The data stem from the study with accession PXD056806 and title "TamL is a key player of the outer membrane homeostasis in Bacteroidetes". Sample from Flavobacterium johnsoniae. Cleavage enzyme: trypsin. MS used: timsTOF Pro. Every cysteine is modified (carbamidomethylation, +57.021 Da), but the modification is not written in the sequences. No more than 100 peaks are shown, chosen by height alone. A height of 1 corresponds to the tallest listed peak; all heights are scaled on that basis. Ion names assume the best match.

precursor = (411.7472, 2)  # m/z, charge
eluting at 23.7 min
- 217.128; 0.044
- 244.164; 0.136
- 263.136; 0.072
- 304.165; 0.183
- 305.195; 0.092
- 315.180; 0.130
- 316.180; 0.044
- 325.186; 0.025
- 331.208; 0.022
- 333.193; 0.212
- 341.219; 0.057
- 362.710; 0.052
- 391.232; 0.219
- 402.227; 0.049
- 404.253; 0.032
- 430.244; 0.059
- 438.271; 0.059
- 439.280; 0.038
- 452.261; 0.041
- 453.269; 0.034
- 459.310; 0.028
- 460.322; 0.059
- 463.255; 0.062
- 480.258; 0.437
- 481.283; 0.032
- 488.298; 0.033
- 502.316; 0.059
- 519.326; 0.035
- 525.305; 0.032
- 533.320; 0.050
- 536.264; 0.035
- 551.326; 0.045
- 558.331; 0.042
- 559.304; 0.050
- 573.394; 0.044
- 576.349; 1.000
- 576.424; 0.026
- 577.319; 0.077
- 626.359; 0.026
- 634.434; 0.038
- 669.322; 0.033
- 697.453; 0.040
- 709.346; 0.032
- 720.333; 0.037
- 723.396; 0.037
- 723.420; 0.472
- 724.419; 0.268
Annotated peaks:
244.164,y2
304.165,b3
333.193,int. FGK
391.232,y3
430.244,int. GKFP
480.258,int. FGKF
519.326,y4
576.349,y5
723.420,y6
724.419,y6 iso1
Proposed peptide: VFGKFPK, very strong, 99%
Elemental formula: C42H63N9O8
Precursor error: -0.1 ppm
Bonds covered: 5 of 6
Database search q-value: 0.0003
Residues the ladder does not order: P6-K7